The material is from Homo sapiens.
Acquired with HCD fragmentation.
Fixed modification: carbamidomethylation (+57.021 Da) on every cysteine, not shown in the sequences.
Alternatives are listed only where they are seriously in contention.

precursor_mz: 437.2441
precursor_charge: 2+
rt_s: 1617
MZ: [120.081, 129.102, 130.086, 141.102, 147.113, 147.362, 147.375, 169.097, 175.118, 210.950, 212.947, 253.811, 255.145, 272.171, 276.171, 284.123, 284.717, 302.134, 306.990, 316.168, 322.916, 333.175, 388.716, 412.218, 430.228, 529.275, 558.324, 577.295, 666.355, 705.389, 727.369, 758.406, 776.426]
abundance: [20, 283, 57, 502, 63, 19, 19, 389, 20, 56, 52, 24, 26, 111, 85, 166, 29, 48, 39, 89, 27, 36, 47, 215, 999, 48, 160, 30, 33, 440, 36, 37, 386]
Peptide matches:
- PAFKPGEK (very high, 99%)
Calculated mass: 872.4756 Da; Intensity explained: 87%; Organism: Homo sapiens; Measured neutral mass: 872.474 Da; Residues the ladder does not order: G6-E7
Ions assigned: 147.113 is y1, 333.175 is y3, 430.228 is y4, 558.324 is y5, 705.389 is y6, 776.426 is y7, 388.716 is y7(2+), 169.097 is b2, 316.168 is b3, 727.369 is b7, 129.102 is y1-H2O, 130.086 is y1-NH3, 412.218 is y4-H2O, 758.406 is y7-H2O, 141.102 is a2, 276.171 is internal FK, 284.123 is internal PGE, 120.081 is imm. F